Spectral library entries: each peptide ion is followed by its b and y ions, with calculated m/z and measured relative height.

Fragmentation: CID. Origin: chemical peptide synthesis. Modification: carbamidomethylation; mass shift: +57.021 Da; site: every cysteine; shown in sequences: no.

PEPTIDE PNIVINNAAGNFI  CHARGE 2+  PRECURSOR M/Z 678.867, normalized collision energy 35
1225.63;0.053(b12) 1078.56;0.211(b11) 1032.55;0.184(y10) 933.48;0.790(y9) 907.50;0.342(b9) 836.46;0.290(b8) 820.39;0.948(y8) 765.43;0.184(b7)
706.35;0.342(y7) 651.38;0.526(b6) 592.31;0.263(y6) 537.34;1.000(b5) 521.27;0.395(y5) 450.23;0.132(y4) 424.26;0.553(b4) 325.19;0.316(b3)
279.17;0.079(y2) 212.10;0.079(b2)

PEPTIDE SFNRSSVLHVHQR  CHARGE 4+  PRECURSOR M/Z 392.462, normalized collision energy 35
539.30;0.050(y4) 531.79;0.030(y9²⁺) 514.77;0.020(b9²⁺) 505.25;0.010(b4) 493.94;0.130(y12³⁺) 488.28;0.060(y8²⁺) 444.76;1.000(y7²⁺) 440.24;0.040(y3)
406.90;0.020(y10³⁺) 376.54;0.010(b10³⁺) 340.16;0.010(b6²⁺) 338.69;0.030(y5²⁺) 325.85;0.010(y8³⁺) 303.18;0.010(y2) 296.65;0.010(b5²⁺) 270.16;0.010(y4²⁺)
253.13;0.010(b4²⁺) 235.11;0.050(b2) 220.62;0.020(y3²⁺)

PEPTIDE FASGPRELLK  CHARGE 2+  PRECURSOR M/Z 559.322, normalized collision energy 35
971.53;1.000(b9) 970.57;0.040(y9) 899.53;0.360(y8) 858.45;0.380(b8) 812.50;0.140(y7) 755.48;0.130(y6) 745.36;0.250(b7) 658.42;0.030(y5)
616.32;0.050(b6) 502.32;0.050(y4) 485.79;0.270(y9²⁺) 460.22;0.020(b5) 450.27;0.680(y8²⁺) 429.73;0.050(b8²⁺) 406.75;0.120(y7²⁺) 373.28;0.150(y3)
363.17;0.030(b4) 306.14;0.020(b3) 260.20;0.120(y2) 219.11;0.120(b2)

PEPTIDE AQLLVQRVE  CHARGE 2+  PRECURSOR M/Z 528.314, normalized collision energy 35
908.57;0.270(b8) 856.53;0.600(y7) 809.50;0.250(b7) 743.44;0.560(y6) 653.40;0.180(b6) 630.36;0.710(y5) 492.80;0.110(y8²⁺) 454.79;1.000(b8²⁺)
428.77;0.080(y7²⁺) 426.27;0.310(b4) 405.25;0.370(b7²⁺) 403.23;0.290(y3) 315.68;0.020(y5²⁺) 313.19;0.390(b3) 247.13;0.100(y2) 200.10;0.280(b2)

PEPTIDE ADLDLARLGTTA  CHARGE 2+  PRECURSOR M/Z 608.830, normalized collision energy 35
1127.61;0.010(b11) 1030.59;0.170(y10) 1026.56;0.530(b10) 925.51;0.630(b9) 917.51;0.360(y9) 868.49;0.660(b8) 802.48;0.410(y8) 755.40;0.760(b7)
689.39;1.000(y7) 618.36;0.690(y6) 599.30;0.950(b6) 573.31;0.090(y11²⁺) 564.31;0.360(b11²⁺) 528.27;0.440(b5) 515.80;0.290(y10²⁺) 513.78;0.130(b10²⁺)
463.26;0.140(b9²⁺) 462.26;0.510(y5) 459.26;0.010(y9²⁺) 415.18;0.280(b4) 401.74;0.020(y8²⁺) 378.21;0.010(b7²⁺) 349.17;0.080(y4) 345.20;0.030(y7²⁺)
300.16;0.080(b3) 292.15;0.150(y3) 191.10;0.110(y2) 187.07;0.030(b2)

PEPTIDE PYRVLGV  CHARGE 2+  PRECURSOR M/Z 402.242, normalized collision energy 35
706.42;0.700(y6) 686.40;0.490(b6) 629.38;0.880(b5) 543.36;0.760(y5) 516.29;0.250(b4) 417.22;0.230(b3) 387.26;0.060(y4) 343.70;0.240(b6²⁺)
315.19;1.000(b5²⁺) 288.19;0.120(y3) 261.12;0.140(b2) 258.65;0.050(b4²⁺) 175.11;0.380(y2) 118.09;0.060(y1)

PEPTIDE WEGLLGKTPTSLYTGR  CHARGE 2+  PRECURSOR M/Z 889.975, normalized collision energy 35
1604.83;0.020(b15) 1547.81;0.010(b14) 1463.82;0.050(y14) 1446.76;0.030(b13) 1293.72;0.340(y12) 1283.70;0.040(b12) 1180.63;0.890(y11) 1170.62;0.020(b11)
1123.61;0.240(y10) 1083.58;0.020(b10) 995.52;1.000(y9) 894.47;0.320(y8) 802.92;0.020(b15²⁺) 797.42;0.130(y7) 784.44;0.190(b7) 732.41;0.630(y14²⁺)
723.89;0.110(b13²⁺) 703.90;0.050(y13²⁺) 696.37;0.060(y6) 656.34;0.060(b6) 647.36;0.070(y12²⁺) 609.34;0.060(y5) 599.32;0.120(b5) 590.82;0.020(y11²⁺)
562.31;0.020(y10²⁺) 498.26;0.030(y9²⁺) 496.25;0.080(y4) 486.23;0.090(b4) 373.15;0.130(b3) 333.19;0.040(y3) 316.13;0.060(b2)

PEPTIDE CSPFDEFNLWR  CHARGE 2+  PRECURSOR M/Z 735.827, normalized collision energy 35
1296.54;0.040(b10) 1223.58;0.500(y9) 1126.53;0.030(y8) 1110.46;0.060(b9) 997.37;0.020(b8) 979.46;0.130(y7) 883.33;0.030(b7) 864.44;0.170(y6)
655.81;0.040(y10²⁺) 612.30;1.000(y9²⁺) 607.22;0.100(b5) 588.33;0.110(y4) 492.19;0.030(b4) 474.28;0.070(y3) 361.20;0.140(y2) 248.07;0.070(b2)

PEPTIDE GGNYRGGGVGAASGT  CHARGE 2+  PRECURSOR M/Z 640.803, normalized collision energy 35
1104.52;0.140(b13) 1052.51;0.020(y12) 1017.49;1.000(b12) 946.45;0.700(b11) 889.45;0.100(y11) 875.41;0.200(b10) 818.39;0.720(b9) 733.35;0.140(y10)
719.32;0.100(b8) 676.33;0.040(y9) 662.30;0.080(b7) 619.30;0.080(y8) 605.28;0.040(b6) 583.78;0.040(y13²⁺) 581.27;0.480(b14²⁺) 562.28;0.060(y7)
552.76;0.640(b13²⁺) 548.26;0.220(b5) 509.25;0.180(b12²⁺) 473.73;0.040(b11²⁺) 463.21;0.160(y6) 445.23;0.200(y11²⁺) 335.16;0.100(y4) 264.12;0.060(y3)

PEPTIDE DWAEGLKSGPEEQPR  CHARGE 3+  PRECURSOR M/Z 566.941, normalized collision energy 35
899.42;0.010(y8) 755.37;0.080(y6) 714.33;0.020(b13²⁺) 699.35;1.000(y13²⁺) 672.30;0.030(b6) 663.84;0.320(y12²⁺) 650.30;0.020(b12²⁺) 599.31;0.210(y11²⁺)
559.21;0.020(b5) 529.27;0.040(y4) 521.25;0.010(b10²⁺) 514.26;0.060(y9²⁺) 502.19;0.060(b4) 450.21;0.020(y8²⁺) 406.70;0.020(y7²⁺) 400.70;0.010(b7²⁺)
400.23;0.010(y3) 378.19;0.020(y6²⁺) 373.15;0.040(b3) 302.11;0.110(b2)

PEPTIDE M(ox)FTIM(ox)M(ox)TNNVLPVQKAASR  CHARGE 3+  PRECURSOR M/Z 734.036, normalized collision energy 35
1344.60;0.024(b11) 1231.52;0.061(b10) 1182.70;0.012(y11) 1132.45;0.037(b9) 1068.65;0.037(y10) 1027.03;0.061(y18²⁺) 1018.40;0.037(b8) 1013.49;0.049(b18²⁺)
969.58;0.146(y9) 953.50;1.000(y17²⁺) 934.46;0.049(b16²⁺) 904.36;0.146(b7) 902.97;0.622(y16²⁺) 898.94;0.024(b15²⁺) 856.50;0.463(y8) 846.43;0.939(y15²⁺)
803.31;0.024(b6) 772.91;0.305(y14²⁺) 759.45;0.049(y7) 699.40;0.219(y13²⁺) 660.38;0.098(y6) 656.28;0.134(b5) 648.87;0.219(y12²⁺) 591.85;0.073(y11²⁺)
534.83;0.049(y10²⁺) 532.32;0.049(y5) 509.24;0.061(b4) 485.30;0.134(y9²⁺) 428.75;0.366(y8²⁺) 404.23;0.061(y4) 396.16;0.110(b3) 380.23;0.024(y7²⁺)
333.19;0.024(y3) 330.69;0.024(y6²⁺) 295.11;0.195(b2) 262.15;0.024(y2)

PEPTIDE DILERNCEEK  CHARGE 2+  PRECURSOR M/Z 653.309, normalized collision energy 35
1159.50;0.560(b9) 1077.50;0.170(y8) 1030.46;0.830(b8) 964.42;0.200(y7) 901.42;0.120(b7) 835.37;0.240(y6) 741.39;0.080(b6) 679.27;0.090(y5)
627.35;0.120(b5) 595.80;1.000(y9²⁺) 580.26;0.030(b9²⁺) 565.23;0.070(y4) 539.25;0.500(y8²⁺) 515.73;0.020(b8²⁺) 482.71;0.060(y7²⁺) 471.24;0.030(b4)
451.21;0.010(b7²⁺) 418.19;0.100(y6²⁺) 405.20;0.020(y3) 342.20;0.050(b3) 276.16;0.190(y2) 229.12;0.100(b2)